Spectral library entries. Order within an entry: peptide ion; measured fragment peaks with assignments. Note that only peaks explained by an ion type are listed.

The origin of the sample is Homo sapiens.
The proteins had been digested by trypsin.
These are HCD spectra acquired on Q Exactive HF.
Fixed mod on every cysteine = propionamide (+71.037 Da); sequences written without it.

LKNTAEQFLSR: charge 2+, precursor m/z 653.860
120.081 17 immonium F
175.119 15 y1
242.186 20 b2
597.319 24 y10++
650.362 13 y5
779.410 19 y6
850.446 24 y7
951.488 31 y8
1065.534 100 y9
Confidence in the match: high, 99%

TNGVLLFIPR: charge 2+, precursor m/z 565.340
86.097 100 immonium L/I
87.056 5 immonium N
120.081 8 immonium F
175.119 5 y1
199.181 14 internal-LL-CO
216.099 5 b2
227.175 6 internal-LL
273.119 8 b3
532.326 7 y4
645.409 9 y5
758.494 17 y6
914.590 7 y8
Confidence in the match: high, 99%